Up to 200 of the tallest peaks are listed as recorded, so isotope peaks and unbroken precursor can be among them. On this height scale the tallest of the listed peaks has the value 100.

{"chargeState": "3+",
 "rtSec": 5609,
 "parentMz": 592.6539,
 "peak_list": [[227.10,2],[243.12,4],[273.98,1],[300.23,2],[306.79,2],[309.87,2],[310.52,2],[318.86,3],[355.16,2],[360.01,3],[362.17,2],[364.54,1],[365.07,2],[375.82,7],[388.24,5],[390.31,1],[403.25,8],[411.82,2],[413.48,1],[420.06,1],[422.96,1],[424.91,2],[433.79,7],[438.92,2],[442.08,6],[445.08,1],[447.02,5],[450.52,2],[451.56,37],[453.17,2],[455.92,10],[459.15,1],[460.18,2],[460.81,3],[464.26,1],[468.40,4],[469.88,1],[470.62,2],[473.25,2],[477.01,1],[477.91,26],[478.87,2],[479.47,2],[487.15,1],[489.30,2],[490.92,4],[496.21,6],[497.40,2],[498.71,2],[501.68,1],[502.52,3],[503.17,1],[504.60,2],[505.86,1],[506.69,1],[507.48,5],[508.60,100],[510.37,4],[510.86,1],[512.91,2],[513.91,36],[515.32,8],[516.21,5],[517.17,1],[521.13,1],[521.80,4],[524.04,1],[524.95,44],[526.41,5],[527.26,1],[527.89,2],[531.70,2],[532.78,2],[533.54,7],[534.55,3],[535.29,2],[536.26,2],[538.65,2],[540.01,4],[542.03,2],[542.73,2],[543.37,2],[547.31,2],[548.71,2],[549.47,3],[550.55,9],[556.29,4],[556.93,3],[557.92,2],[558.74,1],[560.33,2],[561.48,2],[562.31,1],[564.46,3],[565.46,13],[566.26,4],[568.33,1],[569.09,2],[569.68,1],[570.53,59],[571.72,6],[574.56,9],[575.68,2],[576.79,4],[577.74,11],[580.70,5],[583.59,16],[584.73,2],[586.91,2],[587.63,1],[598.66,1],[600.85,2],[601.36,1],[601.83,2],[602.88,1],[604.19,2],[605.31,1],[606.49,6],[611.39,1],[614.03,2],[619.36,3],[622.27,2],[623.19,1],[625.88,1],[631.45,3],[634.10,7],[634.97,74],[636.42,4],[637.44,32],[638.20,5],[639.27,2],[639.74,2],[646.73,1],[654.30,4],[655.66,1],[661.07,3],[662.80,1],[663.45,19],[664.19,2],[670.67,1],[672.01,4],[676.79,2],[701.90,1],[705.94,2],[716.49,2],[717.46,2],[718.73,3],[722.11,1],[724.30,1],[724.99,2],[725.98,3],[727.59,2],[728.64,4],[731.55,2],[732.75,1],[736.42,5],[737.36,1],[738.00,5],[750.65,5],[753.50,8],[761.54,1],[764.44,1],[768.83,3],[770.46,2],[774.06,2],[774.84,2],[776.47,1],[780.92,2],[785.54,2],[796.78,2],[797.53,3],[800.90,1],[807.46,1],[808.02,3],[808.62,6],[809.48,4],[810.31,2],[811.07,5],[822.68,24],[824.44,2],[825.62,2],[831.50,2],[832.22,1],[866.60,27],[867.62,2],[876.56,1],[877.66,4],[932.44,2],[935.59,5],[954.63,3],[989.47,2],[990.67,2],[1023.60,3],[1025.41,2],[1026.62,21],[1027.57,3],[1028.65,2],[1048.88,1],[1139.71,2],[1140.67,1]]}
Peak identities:
451.56: y1
508.60: y2
637.44: y3
750.65: y4
455.92: y5++
1023.60: y6
606.49: b3
753.50: b4
866.60: b5
1026.62: b6
513.91: b6++
1139.71: b7
570.53: b7++
634.97: b8++
663.45: b9++
867.62: b5 isotope
1027.57: b6 isotope
1140.67: b7 isotope
Sequences that fit:
  (tmtpro)-GEDFLC(cam)LEGK(tmtpro) [0.99]
Modifications: a TMTpro tag on the N-terminus, carbamidomethylation on C6 and a TMTpro tag on K10 | Theoretical neutral mass: 1774.9421 Da | Intensity explained: 43% | Cleavages seen: 7 of 9 | Measured neutral mass: 1774.940 Da | Specificity: one end was not made by the enzyme

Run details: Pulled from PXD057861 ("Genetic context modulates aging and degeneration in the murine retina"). Organism: Mus musculus. The peptides come from proteins digested with trypsin. These are CID spectra acquired on Orbitrap Eclipse. Fragment masses are of low resolution, good to about 0.5 m/z.